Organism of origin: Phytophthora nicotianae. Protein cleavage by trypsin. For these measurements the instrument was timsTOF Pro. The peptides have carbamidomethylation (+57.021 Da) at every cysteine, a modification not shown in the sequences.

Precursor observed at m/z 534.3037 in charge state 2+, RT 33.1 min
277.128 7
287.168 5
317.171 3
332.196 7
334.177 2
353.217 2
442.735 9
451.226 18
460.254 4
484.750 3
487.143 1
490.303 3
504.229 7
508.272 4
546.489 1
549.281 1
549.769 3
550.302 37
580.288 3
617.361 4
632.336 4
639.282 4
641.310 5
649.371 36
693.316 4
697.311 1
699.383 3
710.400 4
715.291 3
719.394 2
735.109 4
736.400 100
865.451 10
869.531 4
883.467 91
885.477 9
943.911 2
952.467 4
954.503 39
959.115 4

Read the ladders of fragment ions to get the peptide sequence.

Neutral mass 1066.593 Da (precursor m/z 534.3037, 2+).

y ions, from the C-terminus, starting at water plus a proton (19.018):
y ion 451.226: +432.208 = residues left unassigned
y ion 550.302: +99.076 = V
y ion 649.371: +99.069 = V
y ion 736.400: +87.029 = S
y ion 883.467: +147.067 = F
y ion 954.503: +71.036 = A
Last y ion to whole peptide (MH+): 113.10 = L/I

b ladder from the N-terminus, baseline proton = 1.007:
b ion 332.196: +331.189 = residues left unassigned
b ion 617.361: +285.165 = a gap that fits V + W (order open)
Difference between MH+ less water and the last b ion: 432.23 = residues left unassigned

Result: LAFSVV{432.208}, incomplete where a mass is shown. L = Leu or Ile.

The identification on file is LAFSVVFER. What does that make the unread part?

432.208: FER, 432.212 by calculation
Calculated mass 1066.581 Da; observed 1066.593 Da.

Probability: 90%
Peak labels:
- y3, 451.226
- y4, 550.302
- y5, 649.371
- y6, 736.400
- y7, 883.467
- y8, 954.503
- b3, 332.196
- b6, 617.361
- y5-NH3, 632.336
- y7-H2O, 865.451
- FSV internal, 334.177